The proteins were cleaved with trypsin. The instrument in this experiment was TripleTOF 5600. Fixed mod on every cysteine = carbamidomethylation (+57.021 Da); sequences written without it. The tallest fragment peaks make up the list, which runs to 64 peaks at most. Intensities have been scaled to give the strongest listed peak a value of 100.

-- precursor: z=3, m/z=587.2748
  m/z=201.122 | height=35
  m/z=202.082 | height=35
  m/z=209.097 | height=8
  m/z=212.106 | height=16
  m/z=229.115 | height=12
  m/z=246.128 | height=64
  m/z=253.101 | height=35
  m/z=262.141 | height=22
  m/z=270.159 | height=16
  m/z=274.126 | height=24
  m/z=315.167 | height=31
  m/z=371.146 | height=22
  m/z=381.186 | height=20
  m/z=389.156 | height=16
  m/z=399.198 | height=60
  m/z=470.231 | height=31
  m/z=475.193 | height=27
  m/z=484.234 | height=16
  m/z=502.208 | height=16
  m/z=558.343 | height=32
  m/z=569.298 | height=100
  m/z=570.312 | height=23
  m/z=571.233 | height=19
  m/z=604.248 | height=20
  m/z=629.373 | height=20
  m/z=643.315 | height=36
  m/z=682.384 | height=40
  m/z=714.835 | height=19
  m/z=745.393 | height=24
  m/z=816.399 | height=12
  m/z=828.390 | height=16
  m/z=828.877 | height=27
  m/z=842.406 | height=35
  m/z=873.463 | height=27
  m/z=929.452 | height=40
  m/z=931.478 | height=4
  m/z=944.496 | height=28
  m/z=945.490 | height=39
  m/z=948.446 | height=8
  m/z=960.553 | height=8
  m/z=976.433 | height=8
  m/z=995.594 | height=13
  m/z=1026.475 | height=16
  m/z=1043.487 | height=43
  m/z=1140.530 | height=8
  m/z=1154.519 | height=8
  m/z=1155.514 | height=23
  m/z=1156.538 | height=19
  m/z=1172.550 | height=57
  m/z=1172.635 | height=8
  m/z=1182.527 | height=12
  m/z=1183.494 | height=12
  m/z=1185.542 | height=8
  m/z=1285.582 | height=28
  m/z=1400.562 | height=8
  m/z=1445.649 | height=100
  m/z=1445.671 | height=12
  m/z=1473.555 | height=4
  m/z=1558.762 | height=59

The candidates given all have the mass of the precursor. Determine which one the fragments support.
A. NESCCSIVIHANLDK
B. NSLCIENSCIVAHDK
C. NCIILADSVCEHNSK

B; NSLCIENSCIVAHDK. In terms of matched b and y ions, the counts are 1 for A, 15 for B and 0 for C.

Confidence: secure, 99%
Matched peaks: 201.122: int. SL | 202.082: b2 | 262.141: y2 | 315.167: b3 | 381.186: y3-H2O | 399.198: y3 | 470.231: y4 | 475.193: b4 | 569.298: y5 | 643.315: y11(2+) | 682.384: y6 | 842.406: y7 | 929.452: y8 | 1026.475: y9-NH3 | 1043.487: y9 | 1154.519: y10-H2O | 1155.514: y10-NH3 | 1172.550: y10 | 1445.649: y12 | 1558.762: y13